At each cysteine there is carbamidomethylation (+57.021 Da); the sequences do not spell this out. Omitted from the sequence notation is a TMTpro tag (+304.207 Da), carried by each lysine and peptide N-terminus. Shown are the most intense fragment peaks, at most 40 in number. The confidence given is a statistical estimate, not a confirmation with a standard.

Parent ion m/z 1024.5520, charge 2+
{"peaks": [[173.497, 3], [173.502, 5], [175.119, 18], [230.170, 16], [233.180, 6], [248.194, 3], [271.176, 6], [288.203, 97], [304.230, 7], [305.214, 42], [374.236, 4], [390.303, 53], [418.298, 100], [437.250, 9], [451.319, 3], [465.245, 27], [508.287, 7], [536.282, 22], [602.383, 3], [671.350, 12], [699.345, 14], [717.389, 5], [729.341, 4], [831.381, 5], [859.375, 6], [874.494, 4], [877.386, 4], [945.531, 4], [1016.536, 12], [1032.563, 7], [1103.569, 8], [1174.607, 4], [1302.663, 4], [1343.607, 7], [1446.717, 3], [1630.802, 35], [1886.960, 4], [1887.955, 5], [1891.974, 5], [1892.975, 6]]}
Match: LPSGSGAASPTTGSAVDIR (confidence 99%)
Mass error: +1.2 ppm
Explained intensity: 69%
Bonds covered: 9 of 18
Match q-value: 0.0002
From protein: AHNAK nucleoprotein (Ahnak, A0ABK0LFP9)
Protein's organism: Rattus norvegicus
Observed mass: 2047.089 Da
Order not shown by the fragments: P2-S3, G4-S5, G6-A7, P10-T12, G13-D17
Explained peaks: 175.119 [y1], 271.176 [y2-NH3], 288.203 [y2], 305.214 [whole tag], 390.303 [a1], 418.298 [b1], 602.383 [b3], 717.389 [y7], 874.494 [b7], 945.531 [b8], 1016.536 [y10], 1032.563 [b9], 1103.569 [y11], 1174.607 [y12], 1302.663 [y14], 1446.717 [y16], 1630.802 [y18]

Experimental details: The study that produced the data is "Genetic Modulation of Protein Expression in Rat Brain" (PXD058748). The sample under study is from Rattus norvegicus. Sample details: material: whole brain. The digest was prepared with trypsin. Acquisition details: instrument Orbitrap Fusion, fragmentation HCD.